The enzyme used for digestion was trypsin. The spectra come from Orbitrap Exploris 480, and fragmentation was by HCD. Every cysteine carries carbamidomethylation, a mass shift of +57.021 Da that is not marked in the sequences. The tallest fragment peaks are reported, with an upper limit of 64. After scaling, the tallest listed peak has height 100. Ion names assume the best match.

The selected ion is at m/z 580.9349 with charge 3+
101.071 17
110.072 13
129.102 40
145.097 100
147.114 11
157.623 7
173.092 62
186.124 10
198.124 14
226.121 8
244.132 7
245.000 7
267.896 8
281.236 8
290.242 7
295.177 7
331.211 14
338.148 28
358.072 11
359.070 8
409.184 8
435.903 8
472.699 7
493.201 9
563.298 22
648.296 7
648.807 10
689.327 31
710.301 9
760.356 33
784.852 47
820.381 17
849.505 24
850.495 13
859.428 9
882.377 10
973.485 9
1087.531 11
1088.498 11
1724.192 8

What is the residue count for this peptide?
Peptide length = 17 residues.

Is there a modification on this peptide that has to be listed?
No, none to report.

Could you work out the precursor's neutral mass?
In daltons, 1739.783, from (m/z − 1.00728) × 3.

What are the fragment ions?
mz,ion
331.211,y3 +VGR
689.327,y6 +NED
760.356,y7 +A
859.428,y8 +V
973.485,y9 +N
1087.531,y10 +N
784.852,y15++
820.381,y16++ +A
173.092,b2 +TA
244.132,b3 +A
882.377,b9
648.296,b13++
226.121,b3-H2O
145.097,a2
110.072,imm(H)

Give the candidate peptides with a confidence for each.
{"TAASDAHNNVANEDVGR": "confident, 99%"}

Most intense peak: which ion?
The peak at m/z 145.097 is a2: the first 2 residues (TA), charge 1+, minus CO.

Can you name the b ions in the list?
b2, b3, b9 and b13.

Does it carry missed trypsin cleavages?
Zero missed sites.

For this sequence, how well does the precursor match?
The calculated m/z comes out at 580.9347, for an error of +0.3 ppm.